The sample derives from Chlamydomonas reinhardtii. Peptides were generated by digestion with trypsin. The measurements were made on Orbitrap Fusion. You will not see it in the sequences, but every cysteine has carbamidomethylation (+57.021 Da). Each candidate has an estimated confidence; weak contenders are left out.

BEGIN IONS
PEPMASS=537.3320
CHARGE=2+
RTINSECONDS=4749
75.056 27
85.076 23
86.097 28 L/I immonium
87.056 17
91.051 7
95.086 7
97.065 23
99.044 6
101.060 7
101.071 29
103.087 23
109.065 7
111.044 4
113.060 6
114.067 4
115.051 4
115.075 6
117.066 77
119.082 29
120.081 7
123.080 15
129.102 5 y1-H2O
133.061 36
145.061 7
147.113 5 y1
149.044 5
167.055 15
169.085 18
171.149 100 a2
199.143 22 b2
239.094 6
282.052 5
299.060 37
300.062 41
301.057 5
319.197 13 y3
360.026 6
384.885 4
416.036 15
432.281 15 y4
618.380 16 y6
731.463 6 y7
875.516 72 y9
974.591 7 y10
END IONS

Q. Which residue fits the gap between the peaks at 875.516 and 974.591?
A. Subtraction gives 99.075, which matches the residue mass of valine (V) (99.068).

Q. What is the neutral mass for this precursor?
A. That works out to 1072.649 Da: (m/z − 1.00728) × 2.

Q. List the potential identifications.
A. VVGSLSVLTAK
Est. probability: 0.99

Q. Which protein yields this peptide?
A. Flavodoxin-like domain-containing protein (CHLRE_12g531900v5, A0A2K3D4W9), residues 575 to 585.